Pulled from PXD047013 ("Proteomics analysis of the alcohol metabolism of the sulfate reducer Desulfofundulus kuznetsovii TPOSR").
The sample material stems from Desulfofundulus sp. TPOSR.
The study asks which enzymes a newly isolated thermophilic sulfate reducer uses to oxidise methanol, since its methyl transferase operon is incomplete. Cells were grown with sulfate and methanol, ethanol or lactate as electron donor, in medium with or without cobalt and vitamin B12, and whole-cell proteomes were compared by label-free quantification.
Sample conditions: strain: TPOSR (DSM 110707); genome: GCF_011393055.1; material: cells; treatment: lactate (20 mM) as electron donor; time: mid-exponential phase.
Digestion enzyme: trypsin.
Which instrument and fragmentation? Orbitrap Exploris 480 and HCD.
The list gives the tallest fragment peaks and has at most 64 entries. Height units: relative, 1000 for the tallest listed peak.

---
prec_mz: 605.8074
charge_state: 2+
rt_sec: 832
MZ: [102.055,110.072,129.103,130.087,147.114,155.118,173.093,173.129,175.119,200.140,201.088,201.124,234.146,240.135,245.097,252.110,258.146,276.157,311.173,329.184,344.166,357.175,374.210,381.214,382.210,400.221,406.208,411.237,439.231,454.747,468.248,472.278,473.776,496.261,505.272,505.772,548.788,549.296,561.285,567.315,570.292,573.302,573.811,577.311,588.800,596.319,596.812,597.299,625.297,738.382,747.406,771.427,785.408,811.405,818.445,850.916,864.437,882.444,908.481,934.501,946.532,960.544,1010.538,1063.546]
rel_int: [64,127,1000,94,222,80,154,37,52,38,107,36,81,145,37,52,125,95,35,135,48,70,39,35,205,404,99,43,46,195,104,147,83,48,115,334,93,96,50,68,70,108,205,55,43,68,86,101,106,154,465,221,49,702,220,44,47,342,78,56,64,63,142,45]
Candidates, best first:
1. AEKAPM(ox)VSFSK (90%)
Elemental formula: C53H87N13O17S | Precursor mass error: -5.0 ppm | Bond coverage: 9 of 10
Explained peaks:
102.055 immonium E
129.103 y1-H2O
130.087 y1-NH3
147.114 y1
173.093 a2
200.140 internal-KA
201.088 b2
234.146 y2
240.135 b5-H2O²⁺
245.097 internal-PM(ox)
258.146 internal-EK
311.173 b3-H2O
329.184 b3
344.166 internal-PM(ox)V
374.210 y7-CH4SO²⁺
381.214 y3
382.210 b4-H2O
400.221 b4
406.208 y7²⁺
468.248 y4
473.776 y9-CH4SO²⁺
505.772 y9²⁺
561.285 y10-H2O²⁺
567.315 y5
570.292 y10²⁺
573.811 prec-CH4SO²⁺
596.812 prec-H2O²⁺
597.299 prec-NH3²⁺
747.406 y7-CH4SO
811.405 y7
818.445 y8-CH4SO
864.437 y8-H2O
882.444 y8
1010.538 y9